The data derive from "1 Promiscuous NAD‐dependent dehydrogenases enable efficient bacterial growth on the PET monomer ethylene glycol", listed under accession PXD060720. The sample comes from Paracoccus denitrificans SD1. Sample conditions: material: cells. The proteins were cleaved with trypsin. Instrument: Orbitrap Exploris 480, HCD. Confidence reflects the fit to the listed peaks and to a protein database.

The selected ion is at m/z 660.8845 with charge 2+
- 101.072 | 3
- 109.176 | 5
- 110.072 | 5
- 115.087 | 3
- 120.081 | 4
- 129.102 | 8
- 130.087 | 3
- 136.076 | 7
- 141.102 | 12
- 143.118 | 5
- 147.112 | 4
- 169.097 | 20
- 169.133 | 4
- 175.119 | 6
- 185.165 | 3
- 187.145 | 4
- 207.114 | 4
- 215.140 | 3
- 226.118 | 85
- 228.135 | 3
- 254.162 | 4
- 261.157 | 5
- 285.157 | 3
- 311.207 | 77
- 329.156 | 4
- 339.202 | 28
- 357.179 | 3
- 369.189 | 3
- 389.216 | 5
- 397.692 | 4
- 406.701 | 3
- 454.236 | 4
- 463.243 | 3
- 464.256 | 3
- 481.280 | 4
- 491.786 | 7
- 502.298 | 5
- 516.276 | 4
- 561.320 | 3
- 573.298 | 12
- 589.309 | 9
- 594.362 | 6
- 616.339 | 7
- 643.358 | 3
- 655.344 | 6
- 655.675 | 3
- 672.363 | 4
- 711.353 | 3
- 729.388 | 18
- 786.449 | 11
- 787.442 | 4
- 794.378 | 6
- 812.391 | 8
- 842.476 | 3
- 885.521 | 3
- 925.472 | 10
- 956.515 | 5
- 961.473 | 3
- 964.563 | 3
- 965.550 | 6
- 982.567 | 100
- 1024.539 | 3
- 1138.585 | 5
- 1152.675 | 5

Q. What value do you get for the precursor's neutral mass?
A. M = (m/z − 1.00728) × 2 = 1319.754 Da.

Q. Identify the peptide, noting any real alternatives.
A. PAGIPVGLNIGANK [0.99]

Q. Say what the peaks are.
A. 982.57 y10 | 226.12 b3 | 311.21 a4 | 339.20 b4 | 169.10 b2 | 141.10 a2 | 786.45 y8 | 129.10 y1-H2O | 491.79 y10++ | 616.34 y6 | 594.36 internal-PVGLNI | 965.55 y10-NH3 | 1152.68 y12 | 502.30 y5 | 389.22 y4 | 261.16 y2 | 147.11 y1 | 481.28 internal-PVGLN | 228.14 internal-LN | 285.16 internal-GLN | 130.09 y1-NH3 | 885.52 y9

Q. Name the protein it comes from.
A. Dihydroorotate dehydrogenase (quinone) (Pden_2884, A1B624), residues 131 to 144.

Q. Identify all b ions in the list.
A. b2, b3 and b4.

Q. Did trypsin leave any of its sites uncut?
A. Zero missed sites.

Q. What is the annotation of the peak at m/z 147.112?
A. m/z 147.112 is due to y1, that is, the last residue (K), charge 1+.